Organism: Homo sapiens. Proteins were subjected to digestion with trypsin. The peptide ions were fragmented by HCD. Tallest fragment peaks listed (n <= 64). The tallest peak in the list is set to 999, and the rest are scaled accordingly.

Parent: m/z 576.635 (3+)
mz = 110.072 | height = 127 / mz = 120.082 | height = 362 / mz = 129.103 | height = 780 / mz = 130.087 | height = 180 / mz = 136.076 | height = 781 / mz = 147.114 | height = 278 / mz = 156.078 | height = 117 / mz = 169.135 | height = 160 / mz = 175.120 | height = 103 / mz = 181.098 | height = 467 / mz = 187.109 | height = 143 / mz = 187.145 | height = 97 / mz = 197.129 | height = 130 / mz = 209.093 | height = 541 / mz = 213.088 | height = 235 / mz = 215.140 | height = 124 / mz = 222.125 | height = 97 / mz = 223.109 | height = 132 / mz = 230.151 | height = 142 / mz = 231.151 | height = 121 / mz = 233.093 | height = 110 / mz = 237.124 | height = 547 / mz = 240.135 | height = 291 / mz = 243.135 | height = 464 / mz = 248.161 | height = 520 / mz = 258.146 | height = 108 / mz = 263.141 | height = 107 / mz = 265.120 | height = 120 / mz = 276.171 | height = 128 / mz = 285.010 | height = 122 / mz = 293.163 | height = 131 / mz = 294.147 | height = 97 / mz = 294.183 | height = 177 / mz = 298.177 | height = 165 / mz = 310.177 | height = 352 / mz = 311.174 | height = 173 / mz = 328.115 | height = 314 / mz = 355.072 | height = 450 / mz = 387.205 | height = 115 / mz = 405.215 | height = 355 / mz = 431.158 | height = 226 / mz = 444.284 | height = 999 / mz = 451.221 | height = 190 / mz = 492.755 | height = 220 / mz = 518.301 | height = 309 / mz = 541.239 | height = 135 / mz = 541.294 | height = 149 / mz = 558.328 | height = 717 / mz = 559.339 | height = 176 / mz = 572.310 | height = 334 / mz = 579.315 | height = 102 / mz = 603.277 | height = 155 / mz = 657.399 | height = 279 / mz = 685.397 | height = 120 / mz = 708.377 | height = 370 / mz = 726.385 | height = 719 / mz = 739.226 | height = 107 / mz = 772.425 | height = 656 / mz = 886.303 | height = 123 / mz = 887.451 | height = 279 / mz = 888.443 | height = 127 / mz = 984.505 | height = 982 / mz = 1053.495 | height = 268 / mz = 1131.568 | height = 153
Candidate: EPLEKFPDDVNPVTK
Match probability: 0.99
PTMs: none | Formula: C78H122N18O26 | Calculated monoisotopic mass: 1726.8778 Da | Matched intensity: 64% | Source protein: Succinate dehydrogenase assembly factor 4, mitochondrial (SDHAF4, Q5VUM1) | Position in protein: 69-83 | Protein's organism: Homo sapiens | Observed mass: 1726.883 Da | Residues the ladder does not order: E1-K5, P12-V13
Assigned peaks: immonium F at 120.082, y1-H2O at 129.103, y1-NH3 at 130.087, y1 at 147.114, PV-CO internal at 169.135, PV internal at 197.129, b2-H2O at 209.093, PD internal at 213.088, LE-CO internal at 215.140, y2-H2O at 230.151, EK-H2O internal at 240.135, LE internal at 243.135, y2 at 248.161, EK internal at 258.146, KF internal at 276.171, PVT internal at 298.177, VNP internal at 311.174, PDD internal at 328.115, EKF-H2O internal at 387.205, EKF internal at 405.215, y4 at 444.284, b4-H2O at 451.221, y9²⁺ at 492.755, LEKF internal at 518.301, y5 at 558.328, b5-H2O at 579.315, y6 at 657.399, b6-H2O at 726.385, y7 at 772.425, y8 at 887.451, y9 at 984.505, b9-H2O at 1053.495, y10 at 1131.568